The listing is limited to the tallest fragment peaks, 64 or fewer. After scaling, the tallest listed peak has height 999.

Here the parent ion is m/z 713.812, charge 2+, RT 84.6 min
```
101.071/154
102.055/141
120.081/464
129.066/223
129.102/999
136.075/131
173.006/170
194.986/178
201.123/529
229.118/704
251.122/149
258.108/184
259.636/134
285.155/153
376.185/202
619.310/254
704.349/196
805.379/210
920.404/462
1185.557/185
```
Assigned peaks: y7+ (619.310), y9+ (805.379), y10+ (920.404), b2+ (229.118), b3+ (376.185), a2+ (201.123), int. AG-CO (101.071), int. AG (129.066), int. ADA (258.108), E immonium (102.055), F immonium (120.081)
Match: VEFMDADAGTGTGR
Confidence: probable
Also possible: none found
Intensity explained: 61%
Backbone bonds with an ion: 5 of 13
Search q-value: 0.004
Protein: 40S ribosomal protein S28 (THAPSDRAFT_38925, B8CGJ9)
Residues the ladder does not order: V1-E2, A6-D7, A8-R14

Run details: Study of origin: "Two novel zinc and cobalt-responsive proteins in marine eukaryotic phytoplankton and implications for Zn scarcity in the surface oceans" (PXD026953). Sample details: organism: Thalassiosira pseudonana; strain: CCMP1335; material: whole cells; treatment: zinc added (no cobalt); time: log phase; medium: EDTA-buffered trace metal seawater medium. Protease: trypsin. Recorded on Q Exactive.